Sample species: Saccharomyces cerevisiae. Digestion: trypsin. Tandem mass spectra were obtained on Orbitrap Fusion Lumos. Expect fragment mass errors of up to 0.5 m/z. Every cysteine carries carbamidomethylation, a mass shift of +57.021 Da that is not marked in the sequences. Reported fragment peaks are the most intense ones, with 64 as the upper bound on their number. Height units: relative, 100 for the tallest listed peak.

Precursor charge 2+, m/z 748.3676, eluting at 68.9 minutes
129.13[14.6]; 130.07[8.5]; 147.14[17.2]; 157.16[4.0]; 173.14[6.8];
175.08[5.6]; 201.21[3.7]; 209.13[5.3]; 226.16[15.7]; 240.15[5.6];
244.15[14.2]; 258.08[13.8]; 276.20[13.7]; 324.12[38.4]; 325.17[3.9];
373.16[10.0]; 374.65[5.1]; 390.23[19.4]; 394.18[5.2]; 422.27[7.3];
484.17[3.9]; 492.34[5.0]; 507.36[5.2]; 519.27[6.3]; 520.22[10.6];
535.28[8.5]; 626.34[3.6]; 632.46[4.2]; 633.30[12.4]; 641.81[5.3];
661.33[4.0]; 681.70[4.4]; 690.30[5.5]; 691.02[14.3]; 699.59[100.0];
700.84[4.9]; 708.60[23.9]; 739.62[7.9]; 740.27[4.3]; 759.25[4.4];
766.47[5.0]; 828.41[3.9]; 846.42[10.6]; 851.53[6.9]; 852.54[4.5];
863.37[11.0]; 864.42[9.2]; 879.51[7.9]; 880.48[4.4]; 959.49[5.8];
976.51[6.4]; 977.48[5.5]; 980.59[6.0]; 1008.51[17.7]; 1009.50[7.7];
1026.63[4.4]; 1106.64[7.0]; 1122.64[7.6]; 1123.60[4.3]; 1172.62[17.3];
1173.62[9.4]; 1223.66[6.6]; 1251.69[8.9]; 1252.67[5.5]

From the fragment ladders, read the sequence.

Converting the precursor at m/z 748.3676 (2+) to neutral mass gives 1494.721 Da.

y series, C-terminal residue first, counted from water plus a proton (19.018):
y1 147.14: +128.12 = K/Q
y2 276.20: +129.06 = E
y3 390.23: +114.03 = N
y4 519.27: +129.04 = E
y5 632.46: +113.19 = L/I
y? 863.37: +230.91 = a gap consistent with A + C(+57.02)
y? 976.51: +113.14 = L/I
y? 1172.62: +196.11 = a gap consistent with P + V
From the final y ion to the whole peptide (MH+): 323.11 = a gap consistent with C(+57.02) + Y, or H + W

The b ions, taken from the N-terminus, build up from a proton (1.007):
b2 324.12: +323.11 = a gap consistent with C(+57.02) + Y, or H + W
b4 520.22: +196.10 = a gap consistent with P + V
b5 633.30: +113.08 = L/I
b6 690.30: +57.00 = G
b8 864.42: +174.12 = tentatively S + S
b9 977.48: +113.06 = L/I
b10 1106.64: +129.16 = E
Interval from the last b ion to the full peptide (MH+ less H2O): 371.08 = residues left unassigned

Combined: (323.11 Da)(196.10 Da)LG(174.12 Da)LENE(K/Q). These steps give only the mass of each gap. I and L are not distinguished.

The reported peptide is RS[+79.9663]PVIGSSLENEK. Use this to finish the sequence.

RS[+79.9663] weighs 323.099, for the gap of 323.11.
PV weighs 196.121, for the gap of 196.10.
SS weighs 174.064, for the gap of 174.12.
Total: 1494.708 Da calculated, 1494.721 Da from the precursor.

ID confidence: very high
Ions assigned:
699.59	precursor-H3PO4^2+
324.12	b2
390.23	y3
1008.51	b10-H3PO4
1172.62	y11
147.14	y1
226.16	b2-H3PO4
129.13	a1 or y1-H2O
258.08	y2-H2O
276.20	y2
633.30	b5
863.37	y8
520.22	b4
846.42	b8-H2O or y8-NH3
373.16	y3-NH3
1173.62	y11 13C
864.42	b8
1251.69	b12-H3PO4
535.28	b5-H3PO4
879.51	b9-H3PO4
1009.50	b10-H3PO4 13C
1122.64	b11-H3PO4
422.27	b4-H3PO4
1106.64	b10
976.51	y9
519.27	y4
977.48	b9
1252.67	b12-H3PO4 13C
690.30	b6
766.47	b8-H3PO4
492.34	a4
880.48	b9-H3PO4 13C
1123.60	b11-H3PO4 13C
632.46	y5
626.34	b12-H3PO4^2+